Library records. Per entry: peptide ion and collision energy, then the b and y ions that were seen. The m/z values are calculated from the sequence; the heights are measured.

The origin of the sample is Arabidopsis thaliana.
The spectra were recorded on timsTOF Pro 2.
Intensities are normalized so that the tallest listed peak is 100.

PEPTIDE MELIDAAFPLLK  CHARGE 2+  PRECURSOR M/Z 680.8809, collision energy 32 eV
261.090 91 b2
374.174 74 b3
470.334 100 y4
487.258 33 b4
617.402 54 y5
688.439 63 y6
744.360 30 b7
759.476 59 y7
874.503 18 y8
891.428 30 b8
987.587 78 y9
1100.671 43 y10

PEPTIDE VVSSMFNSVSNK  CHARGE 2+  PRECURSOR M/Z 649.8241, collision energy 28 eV
504.249 7 b5
648.331 43 y6
795.400 99 y7
926.440 42 y8
951.460 31 b9
1013.472 47 y9
1100.504 100 y10
1199.573 27 y11

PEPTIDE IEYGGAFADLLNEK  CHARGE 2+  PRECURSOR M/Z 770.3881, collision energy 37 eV
390.198 68 y3
503.282 100 y4
591.277 86 b6
616.366 81 y5
731.393 60 y6
802.430 19 y7
949.499 38 y8
1020.536 25 y9
1134.579 40 y11
1297.642 69 y12